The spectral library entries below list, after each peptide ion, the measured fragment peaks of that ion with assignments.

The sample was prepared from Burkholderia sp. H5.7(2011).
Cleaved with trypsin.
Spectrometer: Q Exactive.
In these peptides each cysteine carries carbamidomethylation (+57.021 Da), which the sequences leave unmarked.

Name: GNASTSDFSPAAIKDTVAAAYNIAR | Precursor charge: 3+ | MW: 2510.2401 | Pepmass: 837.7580
m/z	rel_int	label
173.075	93
175.119	139	y(1)
177.501	91
240.134	177	internal PAA
243.108	639	b(3)
246.157	131	y(2)
258.109	133
285.121	177
295.107	98
303.659	445
325.114	132
396.149	129
586.288	156
636.344	373	y(5)
647.347	138
707.381	381	y(6)
778.414	386	y(7)
822.958	464	y(16)^2+
823.454	658	y(16)^2+ isotope
849.459	916	y(8)
850.450	476
866.464	163	y(17)^2+
866.970	417
940.007	123	y(18)^2+
940.510	339
948.517	330	y(9)
988.500	114	y(19)-18^2+
995.934	124
998.017	442
1041.023	301	y(20)^2+
1041.542	999
1042.030	524
1049.568	334	y(10)
1091.549	142	y(21)^2+
1092.061	701
1117.565	188
1135.581	820
1136.566	130
1164.586	592	y(11)
1171.095	319
1292.694	349	y(12)
1293.671	144
END
Confidence in the match: firm

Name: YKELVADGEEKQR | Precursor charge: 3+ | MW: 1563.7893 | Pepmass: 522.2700
m/z	rel_int	label
109.367	36
129.102	999
136.076	410	imm. Y
145.097	56
175.119	199	y(1)
185.165	60
208.022	170
215.140	176	internal EL-28
240.136	62
243.134	191	internal EL
275.139	48	b(2)-17
286.141	52	internal VAD
292.164	66	b(2)
303.175	45	y(2)
303.680	92
324.192	59
373.692	247	y(6)^2+
374.198	40
421.205	67	b(3)
431.206	82	y(7)^2+
431.271	49	y(3)
432.641	39
458.714	268
466.727	252	y(8)^2+
505.274	53
508.012	635
513.783	72
516.261	132	y(9)^2+
560.316	73	y(4)
572.800	200	y(10)^2+
622.398	43
628.315	60	y(11)-18^2+
637.322	181	y(11)^2+
701.368	60	y(12)^2+
701.860	54
746.378	228	y(6)
779.366	186
801.450	48
861.404	207	y(7)
932.441	346	y(8)
1031.508	74	y(9)
END
Confidence in the match: firm